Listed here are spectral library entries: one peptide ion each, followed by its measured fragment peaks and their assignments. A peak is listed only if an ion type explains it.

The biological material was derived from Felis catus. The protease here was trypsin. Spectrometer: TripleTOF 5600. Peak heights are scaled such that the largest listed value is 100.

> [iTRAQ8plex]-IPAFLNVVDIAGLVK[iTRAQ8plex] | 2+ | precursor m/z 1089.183
316.164:6(int. PAF)  390.298:13(a_1)  418.293:100(b_1)  451.312:20(y_1)  543.297:3(int. PAFLN)
550.377:7(y_2)  720.493:8(y_4)  733.466:3(b_4)  791.543:5(y_5)  846.532:3(b_5)
904.619:8(y_6)  1019.641:5(y_7)  1118.718:4(y_8)  1760.093:3(y_14)
How sure: probable

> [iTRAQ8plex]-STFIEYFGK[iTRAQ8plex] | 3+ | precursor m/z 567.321
136.077:100(Y immonium)  305.209:24(cleaved tag)  392.249:10(b_1)  451.315:70(y_1)  475.285:24(b_2-H2O)
493.287:25(b_2)  508.332:81(y_2)  612.363:25(a_3)  622.338:16(b_3-H2O)  640.356:55(b_3)
655.403:22(y_3)  753.442:16(b_4)  818.474:6(y_4)  882.483:43(b_5)  1045.523:6(b_6)
How sure: secure

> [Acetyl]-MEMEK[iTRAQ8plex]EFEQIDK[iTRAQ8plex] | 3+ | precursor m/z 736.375
102.055:11(E immonium)  104.053:9(M immonium)  146.064:19(a_1)  174.058:30(b_1)  303.102:38(b_2)
305.212:34(cleaved tag)  434.142:9(b_3)  451.316:100(y_1)  566.345:39(y_2)  679.421:24(y_3)
691.390:8(int. EK[iTRAQ8plex]E)  693.385:7(int. MEK[iTRAQ8plex])  807.477:10(y_4)  822.430:7(int. EMEK[iTRAQ8plex])  887.510:15(y_9^2+)
995.470:8(b_5)  1124.526:13(b_6)
How sure: secure